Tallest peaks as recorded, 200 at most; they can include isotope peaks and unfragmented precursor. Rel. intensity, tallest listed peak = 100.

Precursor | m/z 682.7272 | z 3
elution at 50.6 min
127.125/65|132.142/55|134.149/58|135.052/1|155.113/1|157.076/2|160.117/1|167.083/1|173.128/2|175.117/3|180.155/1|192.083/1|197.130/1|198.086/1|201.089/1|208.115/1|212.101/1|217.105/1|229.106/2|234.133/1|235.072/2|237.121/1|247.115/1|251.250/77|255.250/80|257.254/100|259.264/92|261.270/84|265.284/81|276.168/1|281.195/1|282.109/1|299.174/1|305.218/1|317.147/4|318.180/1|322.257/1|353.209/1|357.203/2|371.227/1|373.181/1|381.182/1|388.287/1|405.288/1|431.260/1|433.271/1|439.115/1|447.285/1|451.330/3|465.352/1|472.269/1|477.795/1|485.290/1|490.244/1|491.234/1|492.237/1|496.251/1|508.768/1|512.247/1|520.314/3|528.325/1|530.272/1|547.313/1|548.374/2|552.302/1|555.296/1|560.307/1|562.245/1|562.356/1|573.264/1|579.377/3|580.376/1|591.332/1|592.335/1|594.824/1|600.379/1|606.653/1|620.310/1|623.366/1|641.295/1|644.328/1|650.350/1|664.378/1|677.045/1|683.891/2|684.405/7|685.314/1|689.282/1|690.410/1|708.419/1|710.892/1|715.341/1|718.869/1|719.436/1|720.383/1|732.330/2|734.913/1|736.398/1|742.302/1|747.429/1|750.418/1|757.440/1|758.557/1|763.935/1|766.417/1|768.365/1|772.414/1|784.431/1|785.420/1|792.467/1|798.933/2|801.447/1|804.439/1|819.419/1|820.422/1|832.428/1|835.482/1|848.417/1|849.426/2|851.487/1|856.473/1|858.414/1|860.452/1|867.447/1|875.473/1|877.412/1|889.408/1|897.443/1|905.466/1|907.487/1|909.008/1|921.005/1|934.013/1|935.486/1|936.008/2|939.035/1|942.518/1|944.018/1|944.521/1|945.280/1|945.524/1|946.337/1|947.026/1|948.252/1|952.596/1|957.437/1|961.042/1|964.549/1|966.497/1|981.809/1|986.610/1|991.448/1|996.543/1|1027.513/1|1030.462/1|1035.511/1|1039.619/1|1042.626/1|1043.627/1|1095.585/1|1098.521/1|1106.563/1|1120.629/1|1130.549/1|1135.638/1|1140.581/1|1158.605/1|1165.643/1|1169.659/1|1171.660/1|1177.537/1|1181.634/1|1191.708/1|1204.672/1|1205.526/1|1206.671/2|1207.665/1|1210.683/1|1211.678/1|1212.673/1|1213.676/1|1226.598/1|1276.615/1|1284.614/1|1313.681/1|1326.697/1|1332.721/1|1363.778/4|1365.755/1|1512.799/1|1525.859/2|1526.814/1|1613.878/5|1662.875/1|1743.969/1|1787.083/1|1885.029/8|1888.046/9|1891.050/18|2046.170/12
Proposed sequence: (+304.21)-GASAEEGK(+304.21)EQK(+304.21) (90%)
PTMs: a TMTpro tag on the N-terminus, a TMTpro tag on K8 and a TMTpro tag on K11
Chemical formula: C69[13C]21H151N17[15N]6O29
Theoretical neutral mass: 2045.1575 Da
Precursor mass error: +1.1 ppm
Bonds covered: 6 of 10
Neutral mass: 2045.160 Da
Order taken from the database: G1-A2, A4-E5, G7-K8, Q10-K11
What each peak is:
127.125 → tag reporter
132.142 → tag reporter
134.149 → tag reporter
433.271 → b2+
562.356 → y2-NH3+
579.377 → y2+
580.376 → y2+ isotope
677.045 → precursor-NH3+++
690.410 → y3-H2O+
708.419 → y3+
720.383 → b5+
763.935 → y8++
798.933 → y9-NH3++
849.426 → b6+
2046.170 → precursor+

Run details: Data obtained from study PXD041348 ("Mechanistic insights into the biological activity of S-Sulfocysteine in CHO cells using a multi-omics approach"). The origin of the sample is Cricetulus griseus. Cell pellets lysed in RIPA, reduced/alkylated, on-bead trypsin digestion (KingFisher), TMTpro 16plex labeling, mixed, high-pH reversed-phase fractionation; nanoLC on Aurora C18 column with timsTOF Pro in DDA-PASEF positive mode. Recorded for this sample: run type: fraction series; strain: CHO-K1 GS; material: cells; extract: tryptic peptides, high pH reversed-phase fraction; fraction: fraction 2. The digest was prepared with trypsin. Measurements were performed with timsTOF Pro as the instrument.